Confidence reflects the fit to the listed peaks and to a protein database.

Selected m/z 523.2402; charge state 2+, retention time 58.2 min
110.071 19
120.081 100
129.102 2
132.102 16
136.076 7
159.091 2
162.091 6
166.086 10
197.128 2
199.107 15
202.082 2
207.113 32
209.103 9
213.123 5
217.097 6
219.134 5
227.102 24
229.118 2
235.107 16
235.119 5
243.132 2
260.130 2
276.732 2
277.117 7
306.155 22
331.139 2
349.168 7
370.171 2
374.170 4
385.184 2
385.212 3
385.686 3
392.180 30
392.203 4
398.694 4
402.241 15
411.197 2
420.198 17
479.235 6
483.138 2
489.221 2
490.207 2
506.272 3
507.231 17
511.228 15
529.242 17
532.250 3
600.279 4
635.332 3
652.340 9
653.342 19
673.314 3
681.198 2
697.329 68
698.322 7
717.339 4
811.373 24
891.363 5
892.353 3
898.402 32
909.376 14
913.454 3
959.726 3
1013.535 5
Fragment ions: y1 +F at 166.086 | y3 +PE at 392.180 | y4 +H at 529.242 | y5 +A at 600.279 | y6 +P at 697.329 | y6++ at 349.168 | y7 +N at 811.373 | y8 +S at 898.402 | b2 +FS at 235.107 | y2-H2O at 277.117 | y3-H2O at 374.170 | y4-H2O at 511.228 | b2-H2O at 217.097 | b3-H2O at 331.139 | a2 at 207.113 | int(PE-CO) at 199.107 | int(SN) at 202.082 | int(AH) at 209.103 | int(PE) at 227.102 | int(HP) at 235.119 | int(PAH) at 306.155 | int(SNPA) at 370.171 | int(NPAH) at 420.198 | int(PAHPE) at 532.250 | H immonium at 110.071 | F immonium at 120.081
Candidate peptides: {"FSNPAHPEF": "99%"}
PTMs: none; Formula: C49H64N12O14; Theoretical neutral mass: 1044.4665 Da; Precursor error: -0.6 ppm; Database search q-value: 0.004; Measured neutral mass: 1044.466 Da; Order taken from the database: P7-E8

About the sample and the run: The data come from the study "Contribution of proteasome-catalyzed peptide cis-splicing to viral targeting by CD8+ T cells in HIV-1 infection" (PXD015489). The biological source of the sample is Homo sapiens. Sample conditions: strain: CD4.221 HLA-C*03:03 transfectant; material: B cell line cells; treatment: HIV-1 NL4-3 infection; extract: HLA class I-bound peptides (W6/32 immunoprecipitation). No enzymatic digestion preceded the measurement of these peptides. Instrument = Orbitrap Fusion Lumos.